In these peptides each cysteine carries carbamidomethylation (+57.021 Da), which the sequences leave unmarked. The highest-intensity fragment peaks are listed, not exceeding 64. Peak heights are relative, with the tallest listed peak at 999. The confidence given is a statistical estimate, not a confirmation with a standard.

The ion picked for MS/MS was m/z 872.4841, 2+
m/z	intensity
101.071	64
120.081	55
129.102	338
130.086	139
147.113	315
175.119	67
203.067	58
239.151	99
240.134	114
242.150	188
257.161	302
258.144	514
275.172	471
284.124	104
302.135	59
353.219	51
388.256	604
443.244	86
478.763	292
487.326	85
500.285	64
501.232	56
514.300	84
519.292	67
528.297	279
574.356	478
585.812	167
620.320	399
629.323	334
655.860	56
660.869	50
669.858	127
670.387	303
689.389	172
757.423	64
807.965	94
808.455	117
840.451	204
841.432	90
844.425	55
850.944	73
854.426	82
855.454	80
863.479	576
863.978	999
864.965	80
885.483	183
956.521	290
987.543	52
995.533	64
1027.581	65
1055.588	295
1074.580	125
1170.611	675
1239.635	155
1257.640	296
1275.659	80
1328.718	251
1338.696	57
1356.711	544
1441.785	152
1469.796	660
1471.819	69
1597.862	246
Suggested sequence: ELTRAVSQAVDSVLQK
Chance of being right: 99%
Molecular formula: C74H130N22O26
Calculated monoisotopic mass: 1742.9527 Da
Cleavages seen: 12 of 15
Measured neutral mass: 1742.954 Da
Peak assignments:
y(1): 147.113
y(2): 275.172
y(3): 388.256
y(4): 487.326
y(5): 574.356
y(6): 689.389
y(9): 987.543
y(10): 1074.580
y(15)++: 807.965
b(4): 500.285
b(6): 670.387
b(7): 757.423
b(8): 885.483
b(8)++: 443.244
b(9): 956.521
b(9)++: 478.763
b(10): 1055.588
b(10)++: 528.297
b(11): 1170.611
b(11)++: 585.812
b(12): 1257.640
b(12)++: 629.323
b(13): 1356.711
b(14): 1469.796
b(15): 1597.862
y(1)-H2O: 129.102
y(1)-NH3: 130.086
y(2)-H2O: 257.161
y(2)-NH3: 258.144
b(10)-H2O++: 519.292
b(12)-H2O: 1239.635
b(12)-H2O++: 620.320
b(13)-H2O: 1338.696
b(13)-H2O++: 669.858
a(13): 1328.718
parent-H2O++: 863.479
parent-NH3++: 863.978
internal DS: 203.067
internal LQ: 242.150
internal VDS-H2O: 284.124
internal VDS: 302.135
imm. Q: 101.071

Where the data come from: Sample conditions: run type: standard. Fragmentation method: HCD. The sample consists of synthetic peptides.